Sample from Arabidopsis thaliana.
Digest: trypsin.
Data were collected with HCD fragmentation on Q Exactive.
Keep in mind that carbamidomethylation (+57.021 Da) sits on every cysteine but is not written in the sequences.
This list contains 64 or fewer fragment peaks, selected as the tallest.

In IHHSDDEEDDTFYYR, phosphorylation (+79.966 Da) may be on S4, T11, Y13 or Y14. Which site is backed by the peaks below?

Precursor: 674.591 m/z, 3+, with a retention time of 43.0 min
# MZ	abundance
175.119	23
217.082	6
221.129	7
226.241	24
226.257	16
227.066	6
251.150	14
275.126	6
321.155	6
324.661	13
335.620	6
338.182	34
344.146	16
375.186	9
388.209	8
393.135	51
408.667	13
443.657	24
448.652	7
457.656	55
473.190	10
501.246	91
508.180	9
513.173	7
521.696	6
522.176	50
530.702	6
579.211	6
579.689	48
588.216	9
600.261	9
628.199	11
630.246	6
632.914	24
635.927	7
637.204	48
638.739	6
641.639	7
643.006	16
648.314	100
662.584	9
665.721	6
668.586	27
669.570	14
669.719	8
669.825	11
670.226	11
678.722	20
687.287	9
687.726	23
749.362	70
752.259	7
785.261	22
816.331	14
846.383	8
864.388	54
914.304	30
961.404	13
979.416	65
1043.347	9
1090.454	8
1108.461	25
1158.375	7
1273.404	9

S4, not T11, is consistent with b7²⁺ at 457.656, y5 at 749.362 and y7 at 979.416. Localization to S4 is in line with y3 at 501.246, y4 at 648.314 and y5 at 749.362; localization to Y13 is not. S4 accounts for y3 at 501.246, y4 at 648.314 and y5 at 749.362, which Y14 cannot do. It sits on S4: IHHS(+79.97)DDEEDDTFYYR.

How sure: firm
Interpreted peaks:
mz,ion
175.119,y1
217.082,int DT
251.150,b2
275.126,int HH
321.155,y2-NH3
324.661,y4²⁺
335.620,b5²⁺
338.182,y2
344.146,b6-H3PO4²⁺
375.186,y5²⁺
388.209,b3
393.135,b6²⁺
408.667,b7-H3PO4²⁺
448.652,b7-H2O²⁺
457.656,b7²⁺
473.190,b8-H3PO4²⁺
501.246,y3
513.173,b8-H2O²⁺
522.176,b8²⁺
530.702,b9-H3PO4²⁺
579.689,b9²⁺
588.216,b10-H3PO4²⁺
628.199,b10-H2O²⁺
637.204,b10²⁺
638.739,b11-H3PO4²⁺
648.314,y4
668.586,precursor-H2O³⁺
678.722,b11-H2O²⁺
687.287,b6-H3PO4
687.726,b11²⁺
749.362,y5
752.259,b12-H2O²⁺
785.261,b6
816.331,b7-H3PO4
846.383,y6-H2O
864.388,y6
914.304,b7
961.404,y7-H2O
979.416,y7
1043.347,b8
1090.454,y8-H2O
1108.461,y8
1158.375,b9
1273.404,b10